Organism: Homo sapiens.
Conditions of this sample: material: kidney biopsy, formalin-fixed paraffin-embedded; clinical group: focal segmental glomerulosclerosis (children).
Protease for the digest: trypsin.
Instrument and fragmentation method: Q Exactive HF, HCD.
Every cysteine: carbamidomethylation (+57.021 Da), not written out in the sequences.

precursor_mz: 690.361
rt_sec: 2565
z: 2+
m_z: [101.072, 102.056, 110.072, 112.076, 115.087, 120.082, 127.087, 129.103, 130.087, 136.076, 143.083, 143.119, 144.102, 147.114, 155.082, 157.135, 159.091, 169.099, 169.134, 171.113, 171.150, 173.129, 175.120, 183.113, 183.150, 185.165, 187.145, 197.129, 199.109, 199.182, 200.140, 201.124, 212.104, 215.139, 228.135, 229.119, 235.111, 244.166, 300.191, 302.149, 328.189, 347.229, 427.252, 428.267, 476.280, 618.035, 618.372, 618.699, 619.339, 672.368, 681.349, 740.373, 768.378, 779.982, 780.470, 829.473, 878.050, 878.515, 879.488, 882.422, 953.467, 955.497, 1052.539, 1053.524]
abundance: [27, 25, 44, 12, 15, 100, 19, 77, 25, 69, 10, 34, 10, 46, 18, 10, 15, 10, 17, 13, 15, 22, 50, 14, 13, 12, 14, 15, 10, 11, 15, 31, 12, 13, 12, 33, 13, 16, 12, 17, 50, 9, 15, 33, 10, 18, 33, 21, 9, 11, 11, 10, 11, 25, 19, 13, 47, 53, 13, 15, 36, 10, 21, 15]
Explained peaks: 102.056: immonium E, 129.103: y1-H2O, 130.087: y1-NH3, 136.076: immonium Y, 147.114: y1, 201.124: a2, 229.119: b2, 300.191: a3, 328.189: b3, 347.229: y3, 427.252: b4, 476.280: y4, 681.349: parent-H2O^2, 768.378: y6, 882.422: y7, 953.467: y8, 1052.539: y9
Likeliest peptide: (fo)-SIVVANYEESIK
Chance of being right: 0.80
Other candidates: something unlisted, probability 0.20